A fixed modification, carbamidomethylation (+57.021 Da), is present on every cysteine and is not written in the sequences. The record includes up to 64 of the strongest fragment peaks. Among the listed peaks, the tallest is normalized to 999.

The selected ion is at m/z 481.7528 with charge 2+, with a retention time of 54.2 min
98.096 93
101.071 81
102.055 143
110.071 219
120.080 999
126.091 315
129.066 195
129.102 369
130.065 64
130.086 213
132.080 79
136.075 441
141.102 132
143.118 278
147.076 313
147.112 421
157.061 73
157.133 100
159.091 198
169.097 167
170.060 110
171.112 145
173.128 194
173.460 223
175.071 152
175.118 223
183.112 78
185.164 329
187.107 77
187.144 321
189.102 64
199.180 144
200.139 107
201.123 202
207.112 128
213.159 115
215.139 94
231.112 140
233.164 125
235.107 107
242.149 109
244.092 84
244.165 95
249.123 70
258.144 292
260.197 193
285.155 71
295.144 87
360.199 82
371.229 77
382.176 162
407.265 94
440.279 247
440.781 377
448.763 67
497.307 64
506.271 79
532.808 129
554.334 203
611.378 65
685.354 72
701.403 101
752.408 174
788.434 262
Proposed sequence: SSSFFFIK, confident, 99%
PTMs: none; Precursor mass error: +0.1 ppm; Intensity explained: 32%; Precursor neutral mass: 961.491 Da
Fragment matches: y1 147.112; y2 260.197; y3 407.265; y4 554.334; y5 701.403; y6 788.434; b2 175.071; y1-H2O 129.102; y1-NH3 130.086; b2-H2O 157.061; b3-H2O 244.092; a2 147.076; SFF internal 382.176; imm F 120.080

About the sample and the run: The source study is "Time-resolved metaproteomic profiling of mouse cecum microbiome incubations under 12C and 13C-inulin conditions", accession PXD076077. The protease used was trypsin. Acquisition details: instrument Orbitrap Fusion, fragmentation HCD.